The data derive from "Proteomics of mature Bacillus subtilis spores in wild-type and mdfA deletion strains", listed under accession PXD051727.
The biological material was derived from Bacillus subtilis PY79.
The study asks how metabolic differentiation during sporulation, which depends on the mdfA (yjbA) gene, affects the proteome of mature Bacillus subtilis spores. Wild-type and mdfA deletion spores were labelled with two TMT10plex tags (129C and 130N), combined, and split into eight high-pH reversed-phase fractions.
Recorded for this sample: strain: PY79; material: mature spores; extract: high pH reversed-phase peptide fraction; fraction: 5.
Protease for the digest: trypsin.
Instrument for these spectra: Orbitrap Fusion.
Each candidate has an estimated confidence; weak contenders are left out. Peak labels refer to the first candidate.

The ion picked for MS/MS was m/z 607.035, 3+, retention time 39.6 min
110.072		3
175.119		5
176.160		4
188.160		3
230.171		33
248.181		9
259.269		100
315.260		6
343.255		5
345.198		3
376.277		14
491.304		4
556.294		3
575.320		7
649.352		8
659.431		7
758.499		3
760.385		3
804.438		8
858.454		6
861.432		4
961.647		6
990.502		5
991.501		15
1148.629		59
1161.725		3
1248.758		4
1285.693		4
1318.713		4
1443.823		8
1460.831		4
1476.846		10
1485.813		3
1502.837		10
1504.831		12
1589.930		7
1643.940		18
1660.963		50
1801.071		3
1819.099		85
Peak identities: {"1819.099": "p", "230.171": "tag ion", "376.277": "y1", "1476.846": "y9", "1443.823": "b9", "961.647": "y4", "315.260": "a1", "858.454": "b6", "343.255": "b1", "491.304": "y2", "1248.758": "y7", "1161.725": "y6"}
Putative peptide: (tmt)-INNSAELK(tmt)DK(tmt) (fairly high, 90%)
Modified residues: a TMT 6/10/11-plex tag on the N-terminus, a TMT 6/10/11-plex tag on K8 and a TMT 6/10/11-plex tag on K10
Protein: General stress protein 26 (ydaG, P80238)
Protein positions: 88-97
Species: Bacillus subtilis
Neutral mass: 1818.083 Da
Order not shown by the fragments: A5-E6, L7-K8